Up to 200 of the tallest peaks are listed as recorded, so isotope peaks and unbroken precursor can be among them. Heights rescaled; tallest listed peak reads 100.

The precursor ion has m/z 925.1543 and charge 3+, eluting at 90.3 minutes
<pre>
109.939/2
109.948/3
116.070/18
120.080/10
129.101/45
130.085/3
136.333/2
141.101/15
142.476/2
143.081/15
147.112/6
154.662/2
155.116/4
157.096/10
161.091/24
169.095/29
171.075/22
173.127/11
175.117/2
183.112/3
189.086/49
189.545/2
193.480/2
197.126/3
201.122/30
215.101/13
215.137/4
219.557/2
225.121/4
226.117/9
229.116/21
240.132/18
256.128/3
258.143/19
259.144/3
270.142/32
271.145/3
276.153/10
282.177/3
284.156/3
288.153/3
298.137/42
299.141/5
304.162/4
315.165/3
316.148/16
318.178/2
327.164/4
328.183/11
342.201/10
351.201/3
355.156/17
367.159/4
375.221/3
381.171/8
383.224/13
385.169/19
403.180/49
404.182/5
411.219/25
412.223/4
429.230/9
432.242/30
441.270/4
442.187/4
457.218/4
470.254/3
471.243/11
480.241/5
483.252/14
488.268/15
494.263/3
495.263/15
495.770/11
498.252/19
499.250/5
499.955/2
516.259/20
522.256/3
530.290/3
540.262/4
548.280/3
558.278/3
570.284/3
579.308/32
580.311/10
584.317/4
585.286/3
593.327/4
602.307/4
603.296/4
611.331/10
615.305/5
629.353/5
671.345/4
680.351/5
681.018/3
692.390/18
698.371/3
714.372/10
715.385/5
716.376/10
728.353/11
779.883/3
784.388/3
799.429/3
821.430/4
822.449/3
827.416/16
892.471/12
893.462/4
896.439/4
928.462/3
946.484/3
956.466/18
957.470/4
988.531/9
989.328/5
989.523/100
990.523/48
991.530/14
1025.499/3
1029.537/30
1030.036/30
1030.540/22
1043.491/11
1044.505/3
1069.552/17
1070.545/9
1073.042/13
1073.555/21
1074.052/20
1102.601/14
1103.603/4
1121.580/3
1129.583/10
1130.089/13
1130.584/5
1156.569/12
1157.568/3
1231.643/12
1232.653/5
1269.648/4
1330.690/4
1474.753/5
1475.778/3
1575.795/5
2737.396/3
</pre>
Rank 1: STVDILSPAGEKTGSVELPAEIFGVEK
Estimated probability: 99%
Elemental formula: C123H201N29O43 | Calculated monoisotopic mass: 2772.4433 Da | Precursor error: -0.8 ppm | Matched intensity: 74% | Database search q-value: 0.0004 | From protein: Large ribosomal subunit protein uL4 (rplD, Q9L0D9) | Protein positions: 2-28 | Observed mass: 2772.441 Da | Residues whose order the peaks leave open: S1-T2, P8-K12, G14-V16
Peak labels:
147.112,y1
276.153,y2
375.221,y3
432.242,y4
579.308,y5
692.390,y6
821.430,y7
411.219,y7^2+
892.471,y8
989.523,y9
495.263,y9^2+
1102.601,y10
1231.643,y11
1474.753,y14
1575.795,y15
1029.537,y20^2+
1073.042,y21^2+
1129.583,y22^2+
189.086,b2
288.153,b3
403.180,b4
516.259,b5
629.353,b6
716.376,b7
129.101,y1-H2O
130.085,y1-NH3
258.143,y2-H2O
779.883,y15-NH3^2+
171.075,b2-H2O
270.142,b3-H2O
385.169,b4-H2O
498.252,b5-H2O
611.331,b6-H2O
698.371,b7-H2O
827.416,b17-H2O^2+
161.091,a2
488.268,a5
141.101,int. PA-CO
157.096,int. GV
169.095,int. PA
173.127,int. TV-CO
183.112,int. TV-H2O
201.122,int. TV
215.101,int. VD
226.117,int. PAG
229.116,int. DI
256.128,int. SPA
282.177,int. LPA
298.137,int. PAE
304.162,int. FGV
315.165,int. GEK
316.148,int. TVD
318.178,int. IFG
328.183,int. VDI
342.201,int. DIL
355.156,int. PAGE
429.230,int. TVDI
483.252,int. PAGEK
615.305,int. PAEIFG
120.080,F immonium
259.144,y2-H2O isotope
271.145,b3-H2O isotope
299.141,int. PAE isotope
404.182,b4 isotope
495.770,y9^2+ isotope
580.311,y5 isotope
990.523,y9 isotope
991.530,y9 2nd isotope
1030.036,y20^2+ isotope
1030.540,y20^2+ 2nd isotope
1103.603,y10 isotope
1130.089,y22^2+ isotope
1130.584,y22^2+ 2nd isotope
1232.653,y11 isotope

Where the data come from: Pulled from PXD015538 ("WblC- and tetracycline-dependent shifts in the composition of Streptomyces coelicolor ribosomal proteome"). Species sampled: Streptomyces coelicolor A3(2). Sample conditions: strain: A3(2); material: 70S ribosome fraction; genotype: wblC deletion mutant; treatment: tetracycline; dose: 0.25 µg/ml; time: 2 h. Digested with trypsin. Peptides were fragmented with HCD and the spectra were recorded on Q Exactive.